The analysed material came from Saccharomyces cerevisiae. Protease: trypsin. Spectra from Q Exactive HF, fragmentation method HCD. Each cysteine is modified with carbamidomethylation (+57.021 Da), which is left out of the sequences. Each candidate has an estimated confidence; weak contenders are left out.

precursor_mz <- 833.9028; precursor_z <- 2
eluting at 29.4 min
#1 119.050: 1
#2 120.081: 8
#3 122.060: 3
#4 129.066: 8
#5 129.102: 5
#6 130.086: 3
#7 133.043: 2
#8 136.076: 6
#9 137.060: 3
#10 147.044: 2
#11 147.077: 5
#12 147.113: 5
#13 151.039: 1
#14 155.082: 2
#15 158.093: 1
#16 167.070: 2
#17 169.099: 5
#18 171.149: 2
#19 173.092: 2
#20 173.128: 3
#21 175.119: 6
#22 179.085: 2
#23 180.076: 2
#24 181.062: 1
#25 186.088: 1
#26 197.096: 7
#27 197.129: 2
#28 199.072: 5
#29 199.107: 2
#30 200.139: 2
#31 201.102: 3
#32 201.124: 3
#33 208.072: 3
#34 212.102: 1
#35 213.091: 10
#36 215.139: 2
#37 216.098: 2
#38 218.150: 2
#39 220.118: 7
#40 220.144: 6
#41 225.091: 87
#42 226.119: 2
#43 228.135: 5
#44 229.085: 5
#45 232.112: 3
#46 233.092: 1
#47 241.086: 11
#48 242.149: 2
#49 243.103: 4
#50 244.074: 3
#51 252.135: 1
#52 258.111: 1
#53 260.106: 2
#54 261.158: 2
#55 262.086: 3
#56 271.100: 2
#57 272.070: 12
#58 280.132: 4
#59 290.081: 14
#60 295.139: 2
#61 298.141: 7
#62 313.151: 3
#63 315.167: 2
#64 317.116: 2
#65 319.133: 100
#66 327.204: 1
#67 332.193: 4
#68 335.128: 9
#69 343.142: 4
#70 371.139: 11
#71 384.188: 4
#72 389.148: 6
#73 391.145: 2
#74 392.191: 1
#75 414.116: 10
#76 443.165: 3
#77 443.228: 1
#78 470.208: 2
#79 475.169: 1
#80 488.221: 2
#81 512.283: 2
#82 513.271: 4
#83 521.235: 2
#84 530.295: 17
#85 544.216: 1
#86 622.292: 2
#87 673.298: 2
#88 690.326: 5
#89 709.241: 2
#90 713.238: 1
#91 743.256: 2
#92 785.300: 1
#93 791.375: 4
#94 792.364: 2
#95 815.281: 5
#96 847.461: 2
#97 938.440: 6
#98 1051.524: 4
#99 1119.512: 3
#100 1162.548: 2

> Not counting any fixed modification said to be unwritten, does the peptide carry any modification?
No modification to report.

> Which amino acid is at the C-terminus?
Lysine [K].

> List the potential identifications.
ECVVQLFTCPTNAK
Certainty: almost certain, 99%

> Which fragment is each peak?
530.295: y5; 290.081: b2; 272.070: b2-H2O; 371.139: b3-H2O; 120.081: immonium F; 389.148: b3; 938.440: y8; 129.102: y1-H2O; 690.326: y6; 147.113: y1; 332.193: y3; 513.271: y5-NH3; 384.188: internal PTNA; 791.375: y7; 1051.524: y9; 262.086: a2; 313.151: internal PTN; 130.086: y1-NH3; 201.124: y2-NH3; 470.208: b4-H2O; 315.167: y3-NH3; 1162.548: y10-NH3; 512.283: y5-H2O; 673.298: y6-NH3; 218.150: y2; 133.043: immonium C(cam); 200.139: y2-H2O; 295.139: internal PTN-H2O; 488.221: b4; 327.204: internal VVQ

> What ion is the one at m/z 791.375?
Identity of m/z 791.375: y7 - the last 7 residues (TCPTNAK), charge 1+.

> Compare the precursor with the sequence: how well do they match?
Using the theoretical m/z of 833.9000, one obtains an error of +3.3 ppm.